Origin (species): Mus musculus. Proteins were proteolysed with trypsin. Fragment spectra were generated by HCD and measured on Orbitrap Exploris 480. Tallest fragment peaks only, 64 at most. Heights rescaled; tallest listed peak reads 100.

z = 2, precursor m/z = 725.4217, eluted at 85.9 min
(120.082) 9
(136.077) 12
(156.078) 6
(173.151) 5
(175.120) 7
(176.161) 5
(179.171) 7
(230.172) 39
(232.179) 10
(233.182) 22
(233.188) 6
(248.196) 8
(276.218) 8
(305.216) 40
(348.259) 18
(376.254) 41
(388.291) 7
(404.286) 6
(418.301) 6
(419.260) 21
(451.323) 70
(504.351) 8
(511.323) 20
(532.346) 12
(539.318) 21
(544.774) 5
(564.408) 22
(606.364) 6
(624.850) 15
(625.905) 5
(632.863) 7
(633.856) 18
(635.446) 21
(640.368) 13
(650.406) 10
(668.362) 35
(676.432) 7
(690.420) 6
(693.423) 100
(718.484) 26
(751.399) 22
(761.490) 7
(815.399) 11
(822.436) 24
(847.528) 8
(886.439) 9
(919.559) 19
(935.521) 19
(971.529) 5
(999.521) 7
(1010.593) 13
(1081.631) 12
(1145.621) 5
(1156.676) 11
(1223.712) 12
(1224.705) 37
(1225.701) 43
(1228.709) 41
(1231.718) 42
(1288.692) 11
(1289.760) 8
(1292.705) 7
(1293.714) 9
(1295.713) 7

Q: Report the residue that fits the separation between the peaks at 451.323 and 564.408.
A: A residue mass of 113.084, that of leucine or isoleucine (L/I), matches the observed gap of 113.085.

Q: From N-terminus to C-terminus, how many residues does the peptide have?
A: Length: 7 residues.

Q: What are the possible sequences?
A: (+304.21)-AYEM(+15.99)ALK(+304.21)
Match probability: 99%

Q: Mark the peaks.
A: y1 = 451.323, y2 = 564.408, y3 = 635.446, b1 = 376.254, b2 = 539.318, b3 = 668.362, b4 = 815.399, b5 = 886.439, b6 = 999.521, y4-CH4SO = 718.484, y5-CH4SO = 847.528, y6-CH4SO = 1010.593, b4-CH4SO = 751.399, b5-CH4SO = 822.436, b6-CH4SO = 935.521, a1 = 348.259, a2 = 511.323, a3 = 640.368, a6 = 971.529, precursor-CH4SO++ = 693.423, Y immonium = 136.077, tag ion = 305.216

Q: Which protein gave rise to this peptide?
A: Glycolipid transfer protein (Gltp, Q9JL62), residues 131 to 137.